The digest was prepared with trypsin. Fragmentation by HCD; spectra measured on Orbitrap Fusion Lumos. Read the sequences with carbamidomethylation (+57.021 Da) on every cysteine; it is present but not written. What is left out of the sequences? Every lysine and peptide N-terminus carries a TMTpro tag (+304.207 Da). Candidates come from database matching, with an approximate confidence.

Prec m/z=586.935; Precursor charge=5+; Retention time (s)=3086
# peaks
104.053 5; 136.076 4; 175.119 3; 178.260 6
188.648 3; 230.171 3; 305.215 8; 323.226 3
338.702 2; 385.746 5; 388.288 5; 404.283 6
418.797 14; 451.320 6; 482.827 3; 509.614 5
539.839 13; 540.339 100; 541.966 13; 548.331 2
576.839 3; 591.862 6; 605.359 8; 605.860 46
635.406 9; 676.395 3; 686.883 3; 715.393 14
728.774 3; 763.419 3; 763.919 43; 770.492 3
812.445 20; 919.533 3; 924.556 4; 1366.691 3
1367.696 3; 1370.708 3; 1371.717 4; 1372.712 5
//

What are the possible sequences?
{"VKQDMPPPGGYGPIDYKR": "99%"}

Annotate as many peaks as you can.
immonium M (104.053) | immonium Y (136.076) | y1 (175.119) | cleaved tag (305.215) | y3^2 (385.746) | b1 (404.283) | b2^2 (418.797) | b3^2 (482.827) | y11^3 (509.614) | b4^2 (540.339) | y12^3 (541.966) | y6^2 (548.331) | y7^2 (576.839) | b5^2 (605.860) | KQD internal (676.395) | y9^2 (686.883) | y10^2 (715.393) | y11^2 (763.919) | y3 (770.492) | y12^2 (812.445)

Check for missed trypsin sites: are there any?
2, on the C-terminal side of K2 and K17.

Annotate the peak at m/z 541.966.
Assignment for m/z 541.966: y12^3, i.e. the last 12 residues (PPGGYGPIDYKR), charge 3+.

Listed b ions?
b1, b2, b3, b4 and b5.

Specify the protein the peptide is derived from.
NADH dehydrogenase [ubiquinone] 1 alpha subcomplex subunit 13 (Ndufa13, Q9ERS2), residues 6 to 23.